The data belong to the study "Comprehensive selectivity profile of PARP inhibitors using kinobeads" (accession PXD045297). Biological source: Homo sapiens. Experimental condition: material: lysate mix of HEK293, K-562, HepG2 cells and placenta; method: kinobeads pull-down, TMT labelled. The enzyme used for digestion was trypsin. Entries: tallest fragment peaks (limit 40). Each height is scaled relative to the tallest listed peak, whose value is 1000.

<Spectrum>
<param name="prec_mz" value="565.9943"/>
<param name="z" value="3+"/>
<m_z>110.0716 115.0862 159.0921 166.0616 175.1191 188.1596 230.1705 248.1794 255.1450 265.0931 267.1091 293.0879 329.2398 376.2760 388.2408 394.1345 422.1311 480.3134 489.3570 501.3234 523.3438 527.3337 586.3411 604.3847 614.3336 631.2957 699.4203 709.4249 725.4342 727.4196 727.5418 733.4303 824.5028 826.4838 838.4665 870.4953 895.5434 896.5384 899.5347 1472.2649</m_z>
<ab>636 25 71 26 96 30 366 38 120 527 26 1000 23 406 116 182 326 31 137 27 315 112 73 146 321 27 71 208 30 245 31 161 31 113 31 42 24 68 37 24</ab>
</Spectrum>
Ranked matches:
1) (tmt)-SAPEIVHEDLK(tmt) - 0.99
Mods: a TMT 6/10/11-plex tag on the N-terminus and a TMT 6/10/11-plex tag on K11; Formula: C70[13C]8H128N16[15N]2O23; Theoretical neutral mass: 1694.9609 Da; Precursor error: +0.1 ppm; Matched intensity: 45%; Protein match: Cyclin-dependent kinase 16 (CDK16, Q00536); Protein positions: 65-75; Species: Homo sapiens; Neutral mass: 1694.961 Da
Peak identities: 110.07: Imm-H, 230.17: intact tag, 376.28: y_1, 388.24: b_2, 489.36: y_2, 586.34: a_4, 604.38: y_3, 614.33: b_4, 699.42: a_5, 727.42: b_5, 733.43: y_4, 826.48: b_6, 870.50: y_5